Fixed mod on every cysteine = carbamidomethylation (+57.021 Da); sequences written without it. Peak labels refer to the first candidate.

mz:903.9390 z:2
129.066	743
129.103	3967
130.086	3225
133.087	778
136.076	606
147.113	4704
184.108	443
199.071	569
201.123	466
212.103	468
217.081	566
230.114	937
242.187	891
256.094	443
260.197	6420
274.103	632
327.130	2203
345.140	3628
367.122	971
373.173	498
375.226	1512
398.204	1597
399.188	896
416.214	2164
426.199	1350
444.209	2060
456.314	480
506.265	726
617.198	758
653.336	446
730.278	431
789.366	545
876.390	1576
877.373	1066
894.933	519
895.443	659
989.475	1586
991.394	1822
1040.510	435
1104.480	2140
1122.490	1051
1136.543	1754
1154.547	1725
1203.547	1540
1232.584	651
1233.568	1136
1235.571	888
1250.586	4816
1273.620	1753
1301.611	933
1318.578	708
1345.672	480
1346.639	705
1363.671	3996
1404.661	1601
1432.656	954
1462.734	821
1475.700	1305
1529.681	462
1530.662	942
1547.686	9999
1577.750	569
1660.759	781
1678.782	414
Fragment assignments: no assignments
ID: no peptide assigned
Observed mass: 1805.863 Da

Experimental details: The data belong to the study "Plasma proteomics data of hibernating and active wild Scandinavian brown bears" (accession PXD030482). Derived from Ursus arctos arctos. Digest: trypsin. Recorded with HCD fragmentation (instrument: Q Exactive HF).